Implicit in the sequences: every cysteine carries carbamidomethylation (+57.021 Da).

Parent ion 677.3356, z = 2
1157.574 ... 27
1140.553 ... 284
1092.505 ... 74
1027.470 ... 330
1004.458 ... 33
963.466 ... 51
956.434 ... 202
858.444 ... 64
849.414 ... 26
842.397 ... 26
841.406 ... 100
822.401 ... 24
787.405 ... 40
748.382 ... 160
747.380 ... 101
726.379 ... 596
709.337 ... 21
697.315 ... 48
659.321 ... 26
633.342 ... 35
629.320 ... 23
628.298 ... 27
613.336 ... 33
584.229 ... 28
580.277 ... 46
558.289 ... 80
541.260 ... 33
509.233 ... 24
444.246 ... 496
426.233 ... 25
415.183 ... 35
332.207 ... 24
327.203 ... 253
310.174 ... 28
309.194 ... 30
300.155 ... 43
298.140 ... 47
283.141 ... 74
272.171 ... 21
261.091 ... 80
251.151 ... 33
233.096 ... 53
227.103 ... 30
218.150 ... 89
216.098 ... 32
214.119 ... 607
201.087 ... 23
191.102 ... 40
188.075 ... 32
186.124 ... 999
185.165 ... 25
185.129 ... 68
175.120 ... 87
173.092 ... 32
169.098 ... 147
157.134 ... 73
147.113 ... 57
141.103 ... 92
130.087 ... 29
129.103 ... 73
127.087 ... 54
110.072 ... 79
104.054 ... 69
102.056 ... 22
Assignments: imm. E at 102.056, y1-H2O at 129.103, y1-NH3 at 130.087, internal PA-CO at 141.103, y1 at 147.113, internal LA-CO at 157.134, internal PA at 169.098, internal EA-CO at 173.092, internal LA at 185.129, a2 at 186.124, internal EA at 201.087, b2 at 214.119, y2 at 218.150, internal PE at 227.103, internal PAN at 283.141, internal PEA at 298.140, internal LAD at 300.155, b3-H2O at 309.194, b3-NH3 at 310.174, b3 at 327.203, internal LADD at 415.183, y4-H2O at 426.233, y4 at 444.246, internal PANPE at 509.233, y5-NH3 at 541.260, y5 at 558.289, internal PANPEA at 580.277, b6 at 628.298, y6 at 629.320, y7 at 726.379, y8 at 841.406, y9 at 956.434, y10 at 1027.470, y11 at 1140.553
Match: NVLADDPANPEAK (99%)
Precursor mass error: -0.4 ppm | Protein: Thioredoxin (trxA1, A0ABY3YXZ8)

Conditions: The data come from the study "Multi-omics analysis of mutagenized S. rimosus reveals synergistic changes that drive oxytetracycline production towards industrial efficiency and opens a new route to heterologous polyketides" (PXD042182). The sample analysed here came from Streptomyces rimosus subsp. rimosus. Sample details: material: cells. Cleaved with trypsin. Instrument for these spectra: Q Exactive HF. The software merged each recognised isotope cluster into one peak at charge 1.